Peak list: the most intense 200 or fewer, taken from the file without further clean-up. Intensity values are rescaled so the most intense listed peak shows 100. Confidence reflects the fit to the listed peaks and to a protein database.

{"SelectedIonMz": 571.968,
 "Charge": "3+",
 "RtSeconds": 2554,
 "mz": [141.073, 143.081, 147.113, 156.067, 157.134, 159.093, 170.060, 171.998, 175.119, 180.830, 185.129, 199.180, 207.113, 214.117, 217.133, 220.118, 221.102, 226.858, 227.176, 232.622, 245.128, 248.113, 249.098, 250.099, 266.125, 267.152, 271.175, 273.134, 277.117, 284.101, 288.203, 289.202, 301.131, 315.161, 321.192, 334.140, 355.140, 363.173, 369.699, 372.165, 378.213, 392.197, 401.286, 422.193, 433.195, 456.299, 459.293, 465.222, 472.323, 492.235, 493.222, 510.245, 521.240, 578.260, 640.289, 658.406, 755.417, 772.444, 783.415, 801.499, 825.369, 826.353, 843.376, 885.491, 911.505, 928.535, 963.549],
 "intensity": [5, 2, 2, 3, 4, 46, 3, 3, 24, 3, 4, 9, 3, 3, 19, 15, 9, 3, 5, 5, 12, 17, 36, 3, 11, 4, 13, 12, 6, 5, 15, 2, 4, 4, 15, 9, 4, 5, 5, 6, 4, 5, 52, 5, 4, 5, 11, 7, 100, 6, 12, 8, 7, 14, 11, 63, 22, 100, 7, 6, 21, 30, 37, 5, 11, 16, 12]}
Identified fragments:
| m/z | ion |
|---|---|
| 175.119 | y1 |
| 288.203 | y2 |
| 401.286 | y3 |
| 472.323 | y4 |
| 658.406 | y5 |
| 772.444 | y6 |
| 928.535 | y8 |
| 266.125 | b2 |
| 363.173 | b3 |
| 510.245 | b4 |
| 843.376 | b7 |
| 422.193 | b7++ |
| 271.175 | y2-NH3 |
| 321.192 | y5-NH3++ |
| 755.417 | y6-NH3 |
| 378.213 | y6-NH3++ |
| 911.505 | y8-NH3 |
| 248.113 | b2-H2O |
| 249.098 | b2-NH3 |
| 492.235 | b4-H2O |
| 493.222 | b4-NH3 |
| 640.289 | b5-NH3 |
| 825.369 | b7-H2O |
| 826.353 | b7-NH3 |
| 157.134 | int AL-CO |
| 185.129 | int AL |
| 199.180 | int LI-CO |
| 214.117 | int VN |
| 217.133 | int PF-CO |
| 227.176 | int LI |
| 245.128 | int PF |
| 273.134 | int NW-CO |
| 277.117 | int FE |
| 301.131 | int NW |
| 334.140 | int FEG |
| 372.165 | int NWA |
| 392.197 | int PFF |
| 521.240 | int PFFE |
| 578.260 | int PFFEG |
| 159.093 | immonium W |
| 250.099 | b2-NH3 M+1 |
Suggested sequence: QHPFFEGVNWALIR
Match probability: 0.99
Chemical formula: C82H116N22O19 | Theoretical neutral mass: 1712.8787 Da | Intensity explained: 85% | Bonds covered: 11 of 13 | Neutral mass: 1712.882 Da | Stretches of unproven order: Q1-H2, F5-E6

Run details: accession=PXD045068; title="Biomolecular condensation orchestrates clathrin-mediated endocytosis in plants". Taxon: Arabidopsis thaliana. The sample: strain: PSB-D; material: cell suspension culture. Digestion protease: trypsin. The instrument in this experiment was Q Exactive.